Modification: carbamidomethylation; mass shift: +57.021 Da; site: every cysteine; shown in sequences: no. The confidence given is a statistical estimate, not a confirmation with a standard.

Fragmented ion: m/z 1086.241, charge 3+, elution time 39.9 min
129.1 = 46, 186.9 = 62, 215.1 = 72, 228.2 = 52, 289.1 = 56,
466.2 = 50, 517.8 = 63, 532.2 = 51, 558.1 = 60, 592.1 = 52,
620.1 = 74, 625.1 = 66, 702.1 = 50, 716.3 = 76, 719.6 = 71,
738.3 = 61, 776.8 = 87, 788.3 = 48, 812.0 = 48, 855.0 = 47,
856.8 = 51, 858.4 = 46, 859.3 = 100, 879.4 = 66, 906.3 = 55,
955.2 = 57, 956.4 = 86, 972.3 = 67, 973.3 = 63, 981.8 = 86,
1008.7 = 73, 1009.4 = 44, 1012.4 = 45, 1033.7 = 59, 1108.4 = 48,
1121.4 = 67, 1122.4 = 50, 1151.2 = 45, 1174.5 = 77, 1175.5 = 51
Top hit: SGFSPLHLAAQGGNVDMVQLLLEYGVISAAAK
Confidence in the match: high, 90%
Theoretical neutral mass: 3255.6962 Da; Explained intensity: 29%; Backbone bonds with an ion: 8 of 31; Source protein: Ankyrin (Ank, Q24241); Neutral mass: 3255.701 Da; Order not shown by the fragments: S1-A9, A10-D16, M17-Q19, L22-E23, G25-A29, A30-K32
Peak assignments: 289.1 (y3 +AAK), 716.3 (y8), 879.4 (y9 +Y), 1121.4 (y11 +LE), 1174.5 (y23²⁺), 776.8 (b16²⁺), 955.2 (b19²⁺ +MVQ), 1012.4 (b20²⁺ +L), 129.1 (y1-H2O), 1008.7 (y10 or y19-H2O²⁺), 1122.4 (y11 13C)

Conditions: The study's record names Drosophila melanogaster and Homo sapiens. The digest was prepared with trypsin. The experiment used Orbitrap Fusion as its mass spectrometer. Fragment m/z values are accurate only to about 0.5.